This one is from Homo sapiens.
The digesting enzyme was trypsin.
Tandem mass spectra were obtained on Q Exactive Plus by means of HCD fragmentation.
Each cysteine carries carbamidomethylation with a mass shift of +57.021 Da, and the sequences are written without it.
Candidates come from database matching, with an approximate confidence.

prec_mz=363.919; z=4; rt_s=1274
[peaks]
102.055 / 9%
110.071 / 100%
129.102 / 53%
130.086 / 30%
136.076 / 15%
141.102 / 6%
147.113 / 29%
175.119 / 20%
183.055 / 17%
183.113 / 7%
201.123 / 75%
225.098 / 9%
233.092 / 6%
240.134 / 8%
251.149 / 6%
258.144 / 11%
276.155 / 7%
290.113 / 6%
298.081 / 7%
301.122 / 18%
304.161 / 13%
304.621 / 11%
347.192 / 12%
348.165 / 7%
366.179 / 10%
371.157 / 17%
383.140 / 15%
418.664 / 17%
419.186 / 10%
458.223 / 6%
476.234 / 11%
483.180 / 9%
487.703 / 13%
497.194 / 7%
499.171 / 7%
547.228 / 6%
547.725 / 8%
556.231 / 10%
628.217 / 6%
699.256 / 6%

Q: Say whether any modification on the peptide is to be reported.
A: None.

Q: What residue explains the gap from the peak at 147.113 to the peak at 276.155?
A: The gap equals 129.042 and corresponds to glutamate (E), which has a residue mass of 129.043.

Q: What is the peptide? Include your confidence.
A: IDIHSCNHEAEK
Conf.: 0.99

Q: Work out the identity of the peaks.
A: 102.055 (imm E) | 110.071 (imm H) | 129.102 (y1-18) | 130.086 (y1-17) | 147.113 (y1) | 201.123 (a2) | 225.098 (int(HS)) | 240.134 (b4^2+) | 251.149 (int(IH)) | 258.144 (y2-18) | 276.155 (y2) | 347.192 (y3) | 366.179 (int(DIH)) | 371.157 (y9^3+) | 458.223 (y4-18) | 476.234 (y4) | 487.703 (y8^2+) | 499.171 (int(HSCN)) | 547.228 (y9-18^2+) | 547.725 (y9-18^2+ isotope) | 556.231 (y9^2+)

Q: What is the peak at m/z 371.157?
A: m/z 371.157 is assigned as y9^3+, that is, the last 9 residues (HSCNHEAEK), charge 3+.

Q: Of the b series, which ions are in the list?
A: b4.

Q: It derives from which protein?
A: Insulin-like growth factor 1 receptor (IGF1R, P08069), residues 801 to 812.

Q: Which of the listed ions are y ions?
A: y1, y2, y3, y4, y8 and y9.